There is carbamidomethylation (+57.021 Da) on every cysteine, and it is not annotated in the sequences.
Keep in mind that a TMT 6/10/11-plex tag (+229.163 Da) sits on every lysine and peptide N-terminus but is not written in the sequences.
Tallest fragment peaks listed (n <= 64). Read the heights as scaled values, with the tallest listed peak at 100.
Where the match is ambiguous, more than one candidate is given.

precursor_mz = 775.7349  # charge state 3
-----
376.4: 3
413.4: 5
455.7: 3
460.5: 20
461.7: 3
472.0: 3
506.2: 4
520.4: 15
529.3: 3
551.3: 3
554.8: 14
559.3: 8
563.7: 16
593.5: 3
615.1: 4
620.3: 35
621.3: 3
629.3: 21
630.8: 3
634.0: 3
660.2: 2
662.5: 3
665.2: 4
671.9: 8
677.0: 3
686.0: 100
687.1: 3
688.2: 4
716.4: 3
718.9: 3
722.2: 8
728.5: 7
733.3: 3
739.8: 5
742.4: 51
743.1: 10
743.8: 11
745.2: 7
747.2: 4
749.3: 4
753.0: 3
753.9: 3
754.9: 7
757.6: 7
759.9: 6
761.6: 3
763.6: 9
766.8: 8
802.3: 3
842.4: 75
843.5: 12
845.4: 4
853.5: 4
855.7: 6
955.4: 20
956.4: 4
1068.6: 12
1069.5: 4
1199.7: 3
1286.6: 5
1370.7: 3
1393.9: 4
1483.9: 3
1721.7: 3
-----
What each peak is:
b7^2+	455.7
b8^2+	520.4
b9-18^2+	554.8
y5	559.3
b9^2+	563.7
b10-18^2+	620.3
b4 or b10^2+	629.3
b11-18^2+	677.0
b11^2+	686.0
y6	688.2
b5	716.4
b12^2+	742.4
y7	745.2
y8	842.4
y8 13C	843.5
b6	853.5
y9	955.4
y9 13C	956.4
y10	1068.6
y10 13C	1069.5
y11	1199.7
y12	1286.6
b11	1370.7
Proposed sequence: AQVTSHGESMIIPGEGMPVR
Est. probability: 99%
Competing matches: none close
Calculated monoisotopic mass: 2324.1820 Da | Error: +0.4 ppm | Bonds covered: 11 of 19 | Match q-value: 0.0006 | Residues whose order the peaks leave open: A1-S5, G16-R20

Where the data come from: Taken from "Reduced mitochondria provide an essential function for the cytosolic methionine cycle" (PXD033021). Sample organism: Paratrimastix pyriformis. The sample: material: cells; tmt channels: differential centrifugation subcellular fractions (LOPIT). Proteins were cut into peptides with trypsin. Mass spectrometer Orbitrap Fusion, fragmentation CID. Fragment masses are of low resolution, good to about 0.5 m/z.